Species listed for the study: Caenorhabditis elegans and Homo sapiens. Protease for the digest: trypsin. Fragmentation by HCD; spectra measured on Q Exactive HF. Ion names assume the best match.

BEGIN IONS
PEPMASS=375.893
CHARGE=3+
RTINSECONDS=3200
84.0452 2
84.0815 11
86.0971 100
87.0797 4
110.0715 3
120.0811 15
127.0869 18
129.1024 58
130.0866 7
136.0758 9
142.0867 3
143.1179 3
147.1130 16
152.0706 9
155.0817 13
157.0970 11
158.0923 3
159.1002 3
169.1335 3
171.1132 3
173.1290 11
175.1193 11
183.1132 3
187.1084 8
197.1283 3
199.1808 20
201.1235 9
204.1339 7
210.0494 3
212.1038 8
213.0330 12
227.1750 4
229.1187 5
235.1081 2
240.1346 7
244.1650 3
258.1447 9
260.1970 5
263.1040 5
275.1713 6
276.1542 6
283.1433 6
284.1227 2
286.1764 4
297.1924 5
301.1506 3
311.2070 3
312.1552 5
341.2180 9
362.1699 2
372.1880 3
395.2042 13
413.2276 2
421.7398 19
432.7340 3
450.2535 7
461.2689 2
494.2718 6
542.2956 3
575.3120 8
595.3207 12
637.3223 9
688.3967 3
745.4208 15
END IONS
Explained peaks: imm(K-NH3) 84.0815, imm(L/I) 86.0971, y1-H2O 129.1024, y1-NH3 130.0866, y1 147.1130, y2-NH3 187.1084, a2 199.1808, y2 204.1339, int(GPG) 212.1038, b2 227.1750, y3-NH3 258.1447, y3 275.1713, int(NK[Carboxymethyl]A) 372.1880, y8-NH3²⁺ 413.2276, y8²⁺ 421.7398, y9²⁺ 450.2535, y4 461.2689, y5 575.3120, y6 688.3967, y7 745.4208
Interpretation: ILGPGLNK[Carboxymethyl]AGK, probability 75%
Neutral mass: 1124.657 Da